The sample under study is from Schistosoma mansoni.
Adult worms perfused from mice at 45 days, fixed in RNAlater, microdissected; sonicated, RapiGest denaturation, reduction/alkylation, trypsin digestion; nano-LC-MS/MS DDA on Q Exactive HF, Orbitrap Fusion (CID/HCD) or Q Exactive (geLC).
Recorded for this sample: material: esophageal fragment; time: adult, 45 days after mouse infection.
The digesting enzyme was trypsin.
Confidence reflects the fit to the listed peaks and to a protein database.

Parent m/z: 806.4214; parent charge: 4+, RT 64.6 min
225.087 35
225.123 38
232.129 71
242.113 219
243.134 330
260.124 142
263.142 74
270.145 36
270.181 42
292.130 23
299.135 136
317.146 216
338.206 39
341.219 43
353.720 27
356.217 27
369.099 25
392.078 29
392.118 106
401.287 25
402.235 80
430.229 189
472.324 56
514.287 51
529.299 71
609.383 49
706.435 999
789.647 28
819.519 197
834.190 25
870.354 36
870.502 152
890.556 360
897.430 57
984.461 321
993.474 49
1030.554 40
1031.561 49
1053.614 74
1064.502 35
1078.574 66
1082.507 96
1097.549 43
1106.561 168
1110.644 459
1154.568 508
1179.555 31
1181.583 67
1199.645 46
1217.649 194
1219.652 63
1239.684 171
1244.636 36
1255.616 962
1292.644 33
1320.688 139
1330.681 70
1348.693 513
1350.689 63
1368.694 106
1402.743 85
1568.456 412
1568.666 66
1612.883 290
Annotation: y6 706.435, b13-H2O 1255.616, b12-H2O 1154.568, y10 1110.644, y8 890.556, y14 1612.883, b2-H2O 242.113, b3 317.146, y7 819.519, b4 430.229, y11 1239.684, b2 260.124, b3-H2O 299.135, y12 1402.743, a4 402.235, y9 1053.614, b5 529.299, a2 232.129, y4 472.324, y5 609.383, int(GIV) 270.181, y6++ 353.720, y3 401.287, int(GYA) 292.130
Rank 1: [+57.0215]-TTGIVLDSGDGVTHTVPIYEGYALPHAILR
Match confidence: 0.70
Observed mass: 3221.656 Da